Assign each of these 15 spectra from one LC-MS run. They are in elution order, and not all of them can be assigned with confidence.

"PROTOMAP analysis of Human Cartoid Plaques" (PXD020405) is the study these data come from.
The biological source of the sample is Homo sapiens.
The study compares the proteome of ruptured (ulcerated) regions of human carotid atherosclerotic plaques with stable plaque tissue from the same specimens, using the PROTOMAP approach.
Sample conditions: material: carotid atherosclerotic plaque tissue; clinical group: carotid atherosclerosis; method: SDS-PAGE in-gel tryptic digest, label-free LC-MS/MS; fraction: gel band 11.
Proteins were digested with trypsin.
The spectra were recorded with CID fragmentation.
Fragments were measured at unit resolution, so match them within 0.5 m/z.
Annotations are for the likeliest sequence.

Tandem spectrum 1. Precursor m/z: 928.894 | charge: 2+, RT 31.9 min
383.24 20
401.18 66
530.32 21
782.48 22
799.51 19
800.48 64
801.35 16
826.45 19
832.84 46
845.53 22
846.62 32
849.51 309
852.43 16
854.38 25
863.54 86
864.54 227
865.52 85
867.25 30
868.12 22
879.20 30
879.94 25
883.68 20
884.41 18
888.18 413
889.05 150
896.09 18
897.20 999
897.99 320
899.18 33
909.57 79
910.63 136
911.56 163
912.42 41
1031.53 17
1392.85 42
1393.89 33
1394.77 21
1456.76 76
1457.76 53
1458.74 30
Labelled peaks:
1456.76	y13
864.54	y15^2+
401.18	b3
826.45	b8
383.24	b3-H2O
1457.76	y13 iso1
Top hit: ERDEAGPAPPC(+57.02)M(+15.99)MHSR
Reliability: 0.45
Also possible: ERDEAGPAPPC(+57.02)MM(+15.99)HSR, probability 0.40
Protein's organism: Homo sapiens

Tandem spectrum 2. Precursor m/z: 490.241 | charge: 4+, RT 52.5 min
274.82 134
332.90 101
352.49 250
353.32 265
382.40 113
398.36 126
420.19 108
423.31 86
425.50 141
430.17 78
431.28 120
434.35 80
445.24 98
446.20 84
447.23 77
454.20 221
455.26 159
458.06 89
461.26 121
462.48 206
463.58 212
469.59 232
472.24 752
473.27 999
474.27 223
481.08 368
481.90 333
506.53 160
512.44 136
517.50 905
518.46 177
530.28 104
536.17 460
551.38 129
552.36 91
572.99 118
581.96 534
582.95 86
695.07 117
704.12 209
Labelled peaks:
517.50	y10^2+
581.96	y11^2+
704.12	y13^2+
536.17	y15^3+
353.32	b3
Top hit: (-17.03)-QLQAQDEEGGGHVPERPK
Reliability: 0.70

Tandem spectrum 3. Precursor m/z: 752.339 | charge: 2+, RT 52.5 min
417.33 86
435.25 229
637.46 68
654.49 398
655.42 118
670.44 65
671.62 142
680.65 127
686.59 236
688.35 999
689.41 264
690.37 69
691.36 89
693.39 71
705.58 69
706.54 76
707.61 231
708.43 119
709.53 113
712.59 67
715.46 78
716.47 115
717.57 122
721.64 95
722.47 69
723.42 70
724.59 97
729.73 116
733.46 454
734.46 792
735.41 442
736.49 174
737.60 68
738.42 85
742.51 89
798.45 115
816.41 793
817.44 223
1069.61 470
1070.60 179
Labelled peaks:
435.25	y4
816.41	y8
1069.61	b10
688.35	y7 or b6
798.45	y8-H2O or b7-H2O
817.44	y8 iso1
1070.60	b10 iso1
Top hit: QPMETTQPGVSQSN
Reliability: 0.60

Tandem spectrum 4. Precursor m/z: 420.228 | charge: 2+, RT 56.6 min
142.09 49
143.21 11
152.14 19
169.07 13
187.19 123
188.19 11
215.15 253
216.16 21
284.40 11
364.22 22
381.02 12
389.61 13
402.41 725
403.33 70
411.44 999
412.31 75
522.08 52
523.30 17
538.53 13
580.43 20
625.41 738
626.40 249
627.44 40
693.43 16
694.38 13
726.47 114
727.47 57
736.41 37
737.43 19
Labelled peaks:
625.41	y5
726.47	y6
215.15	b2
580.43	b5
693.43	b6
187.19	a2
411.44	precursor-H2O^2+
626.40	y5 iso1
727.47	y6 iso1
Top hit: LTSDYLK
Reliability: 0.90
Mods: none
Backbone bonds with an ion: 4 of 6
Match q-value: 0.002
Protein's organism: Homo sapiens

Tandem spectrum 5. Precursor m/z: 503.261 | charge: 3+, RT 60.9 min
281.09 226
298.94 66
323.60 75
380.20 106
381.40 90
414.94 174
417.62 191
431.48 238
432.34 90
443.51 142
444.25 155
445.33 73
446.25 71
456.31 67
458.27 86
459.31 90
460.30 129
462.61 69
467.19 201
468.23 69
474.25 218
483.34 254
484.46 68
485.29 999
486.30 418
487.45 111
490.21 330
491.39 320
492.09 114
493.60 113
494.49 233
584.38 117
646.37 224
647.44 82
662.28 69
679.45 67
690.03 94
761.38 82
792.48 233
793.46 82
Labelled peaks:
490.21	y4
646.37	b5
323.60	b5^2+
380.20	b6^2+
460.30	b7^2+
647.44	b5 iso1
Top hit: KPPWHLC(+57.02)VDVEK
Reliability: 0.60

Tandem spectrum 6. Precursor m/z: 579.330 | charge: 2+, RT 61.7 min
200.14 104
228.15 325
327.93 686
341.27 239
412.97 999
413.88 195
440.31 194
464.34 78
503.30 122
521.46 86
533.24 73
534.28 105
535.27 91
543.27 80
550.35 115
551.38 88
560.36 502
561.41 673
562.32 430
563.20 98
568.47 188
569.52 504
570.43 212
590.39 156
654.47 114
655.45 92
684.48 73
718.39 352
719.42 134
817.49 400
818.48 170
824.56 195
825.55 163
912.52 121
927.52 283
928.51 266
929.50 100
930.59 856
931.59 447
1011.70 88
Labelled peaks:
440.31	y3
568.47	y4
930.59	y7
228.15	b2
503.30	b4
590.39	b5
718.39	b6
912.52	y7-H2O
200.14	a2
719.42	b6 iso1
931.59	y7 iso1
Top hit: VKFKSQQHR
Reliability: 0.95
Mods: none
Backbone bonds with an ion: 4 of 8
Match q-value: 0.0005
Protein's organism: Homo sapiens

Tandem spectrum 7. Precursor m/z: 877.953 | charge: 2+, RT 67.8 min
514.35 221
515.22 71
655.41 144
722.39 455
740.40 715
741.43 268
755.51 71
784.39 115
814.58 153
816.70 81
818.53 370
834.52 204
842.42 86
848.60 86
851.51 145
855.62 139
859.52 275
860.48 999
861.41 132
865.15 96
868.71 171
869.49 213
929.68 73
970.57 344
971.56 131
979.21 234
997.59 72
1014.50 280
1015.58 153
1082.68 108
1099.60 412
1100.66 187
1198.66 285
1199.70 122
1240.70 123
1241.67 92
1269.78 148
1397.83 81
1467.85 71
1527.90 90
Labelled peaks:
655.41	y6
784.39	b7
1198.66	y10-NH3
868.71	precursor-H2O^2+
1199.70	y10-NH3 iso1
Top hit: HEASDFPC(+57.02)RVAKLPK
Reliability: 0.45
Also possible: DQIWDVYYRLNIR at M+1, probability 0.15

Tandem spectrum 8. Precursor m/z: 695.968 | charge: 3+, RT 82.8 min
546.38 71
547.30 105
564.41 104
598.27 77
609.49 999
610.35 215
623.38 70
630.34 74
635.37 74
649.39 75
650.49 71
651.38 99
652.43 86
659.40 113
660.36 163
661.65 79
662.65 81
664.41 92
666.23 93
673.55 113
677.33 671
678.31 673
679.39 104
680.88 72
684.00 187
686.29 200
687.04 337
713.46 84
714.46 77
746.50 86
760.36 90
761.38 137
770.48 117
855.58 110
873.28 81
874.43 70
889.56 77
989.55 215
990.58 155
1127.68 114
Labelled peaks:
547.30	y5
746.50	y7
635.37	b11^2+
770.48	b14^2+
855.58	b16^2+
761.38	b14-H2O^2+
Top hit: SDM(+15.99)MEENIDTSAQAVAETK
Reliability: 0.30
Also possible: SDMM(+15.99)EENIDTSAQAVAETK, probability 0.30

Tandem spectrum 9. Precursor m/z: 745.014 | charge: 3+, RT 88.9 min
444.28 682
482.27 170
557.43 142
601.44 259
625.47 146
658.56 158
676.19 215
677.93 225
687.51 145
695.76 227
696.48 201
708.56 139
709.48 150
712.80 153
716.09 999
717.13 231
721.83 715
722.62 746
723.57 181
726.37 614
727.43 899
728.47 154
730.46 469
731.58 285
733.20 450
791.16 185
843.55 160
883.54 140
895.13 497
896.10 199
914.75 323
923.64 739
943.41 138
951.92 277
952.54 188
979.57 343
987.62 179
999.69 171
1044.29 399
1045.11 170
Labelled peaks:
601.44	y5
730.46	y6
843.55	y7
676.19	y12^2+
791.16	y14^2+
951.92	y18^2+
883.54	b10
695.76	b15^2+
987.62	b20^2+
1044.29	b21^2+
923.64	y17^2+ or b19^2+
731.58	y6 iso1
Top hit: DAGSGPPATEGSM(+15.99)DTLENVQLK
Reliability: 0.90
Mods: oxidation on M13
Backbone bonds with an ion: 8 of 21
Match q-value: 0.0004
Protein's organism: Homo sapiens

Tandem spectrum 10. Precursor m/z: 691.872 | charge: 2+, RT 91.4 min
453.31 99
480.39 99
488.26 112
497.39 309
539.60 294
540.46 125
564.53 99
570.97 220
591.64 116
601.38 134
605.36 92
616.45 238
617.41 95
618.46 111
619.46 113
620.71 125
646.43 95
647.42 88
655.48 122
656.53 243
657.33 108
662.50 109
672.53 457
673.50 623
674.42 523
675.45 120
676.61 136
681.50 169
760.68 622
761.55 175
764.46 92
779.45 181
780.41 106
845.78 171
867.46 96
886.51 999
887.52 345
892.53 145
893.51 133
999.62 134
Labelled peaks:
605.36	y6
886.51	y9
999.62	y10
564.53	y11^2+
656.53	y13^2+
497.39	b5
892.53	b9
480.39	b5-NH3
887.52	y9 iso1
Top hit: AALQLPLANDGGSR
Reliability: 0.99
Mods: none
Backbone bonds with an ion: 6 of 13
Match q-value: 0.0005
Protein's organism: Homo sapiens

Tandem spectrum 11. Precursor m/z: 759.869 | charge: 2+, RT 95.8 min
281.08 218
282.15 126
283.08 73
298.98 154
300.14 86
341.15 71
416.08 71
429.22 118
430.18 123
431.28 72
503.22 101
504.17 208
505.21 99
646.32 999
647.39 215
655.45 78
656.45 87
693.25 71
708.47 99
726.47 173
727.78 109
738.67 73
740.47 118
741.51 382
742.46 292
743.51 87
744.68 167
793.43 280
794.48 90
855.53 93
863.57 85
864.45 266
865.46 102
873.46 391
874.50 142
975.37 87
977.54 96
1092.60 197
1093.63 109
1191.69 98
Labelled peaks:
646.32	y6
793.43	y7
864.45	y8
977.54	y9
1092.60	y10
1191.69	y11
655.45	b6
726.47	b7
873.46	b8
708.47	b7-H2O
855.53	b8-H2O
647.39	y6 iso1
794.48	y7 iso1
865.46	y8 iso1
874.50	b8 iso1
1093.63	y10 iso1
Top hit: EVVVDLAM(+15.99)PMADGR
Reliability: 0.90
Mods: oxidation on M8
Backbone bonds with an ion: 6 of 13
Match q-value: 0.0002
Protein's organism: Homo sapiens

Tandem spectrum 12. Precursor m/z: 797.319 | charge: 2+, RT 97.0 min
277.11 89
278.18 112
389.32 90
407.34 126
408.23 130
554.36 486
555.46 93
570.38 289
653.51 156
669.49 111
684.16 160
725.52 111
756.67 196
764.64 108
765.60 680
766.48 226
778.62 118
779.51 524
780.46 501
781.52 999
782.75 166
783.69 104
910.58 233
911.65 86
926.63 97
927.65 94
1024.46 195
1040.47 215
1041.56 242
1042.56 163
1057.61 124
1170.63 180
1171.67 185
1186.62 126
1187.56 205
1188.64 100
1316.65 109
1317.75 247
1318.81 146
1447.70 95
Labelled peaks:
278.18	y2
407.34	y3
554.36	y4
653.51	y5
781.52	y6
910.58	y7
1057.61	y8
1186.62	y9
1317.75	y10
277.11	b2
408.23	b3
1040.47	b8
1187.56	b9
1316.65	b10
1447.70	b11
389.32	y3-H2O
555.46	y4 iso1
911.65	y7 iso1
1188.64	b9 iso1
1318.81	y10 iso1
Top hit: M(+15.99)EMEM(+15.99)EQVFEMK
Reliability: 0.70
Also possible: M(+15.99)EM(+15.99)EMEQVFEMK, probability 0.25
Protein's organism: Homo sapiens

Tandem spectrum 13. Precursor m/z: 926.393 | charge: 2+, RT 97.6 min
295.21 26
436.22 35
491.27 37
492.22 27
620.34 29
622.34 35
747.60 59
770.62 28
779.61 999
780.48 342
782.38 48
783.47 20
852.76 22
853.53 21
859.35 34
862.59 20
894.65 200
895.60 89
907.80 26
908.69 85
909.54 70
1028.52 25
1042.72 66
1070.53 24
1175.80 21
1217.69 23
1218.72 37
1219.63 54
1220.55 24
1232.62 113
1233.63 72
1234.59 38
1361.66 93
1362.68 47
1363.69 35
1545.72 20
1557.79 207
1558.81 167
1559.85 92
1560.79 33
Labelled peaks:
436.22	y3
622.34	y5
782.38	y6
1028.52	y8
1232.62	y10
1361.66	y11
1557.79	y13
779.61	y13^2+
295.21	b2
491.27	b4
620.34	b5
1070.53	b9
1545.72	b13
783.47	y6 iso1
1233.63	y10 iso1
1362.68	y11 iso1
1558.81	y13 iso1
Top hit: FM(+15.99)PVEGM(+15.99)VFC(+57.02)SVEC(+57.02)K
Reliability: 0.99
Mods: oxidation on M2, oxidation on M7, carbamidomethylation on C10 and carbamidomethylation on C14
Backbone bonds with an ion: 8 of 14
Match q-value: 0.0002
Protein's organism: Homo sapiens

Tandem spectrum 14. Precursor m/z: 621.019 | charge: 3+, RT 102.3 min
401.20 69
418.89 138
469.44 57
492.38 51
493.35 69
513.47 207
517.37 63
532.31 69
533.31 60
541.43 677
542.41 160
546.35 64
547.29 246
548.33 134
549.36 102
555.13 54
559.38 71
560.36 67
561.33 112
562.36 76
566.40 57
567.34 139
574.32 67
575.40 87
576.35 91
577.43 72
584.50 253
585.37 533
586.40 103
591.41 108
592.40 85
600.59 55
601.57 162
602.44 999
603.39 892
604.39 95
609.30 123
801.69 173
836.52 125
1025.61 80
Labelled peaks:
541.43	y5
836.52	y8
418.89	y8^2+
469.44	y9^2+
1025.61	b10
513.47	b10^2+
801.69	b16^2+ or y16-H2O^2+
542.41	y5 iso1
Top hit: LQALQEAGLTPTPPPSLK
Reliability: 0.60

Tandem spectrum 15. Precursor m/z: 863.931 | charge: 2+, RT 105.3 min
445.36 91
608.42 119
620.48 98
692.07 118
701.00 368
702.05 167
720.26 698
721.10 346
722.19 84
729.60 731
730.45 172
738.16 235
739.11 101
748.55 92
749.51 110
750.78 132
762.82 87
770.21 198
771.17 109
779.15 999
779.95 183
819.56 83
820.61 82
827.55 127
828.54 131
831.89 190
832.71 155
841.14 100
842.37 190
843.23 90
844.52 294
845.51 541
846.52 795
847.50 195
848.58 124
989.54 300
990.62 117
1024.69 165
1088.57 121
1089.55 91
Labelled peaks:
445.36	y4
608.42	y5
842.37	y7
989.54	y8
1088.57	y9
701.00	y12^2+
729.60	y13^2+
779.15	y14^2+
843.23	y7 iso1
990.62	y8 iso1
1089.55	y9 iso1
Top hit: VAVGPNTVM(+15.99)SFYNGVR
Reliability: 0.99
Mods: oxidation on M9
Backbone bonds with an ion: 8 of 15
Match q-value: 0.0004
Protein's organism: Homo sapiens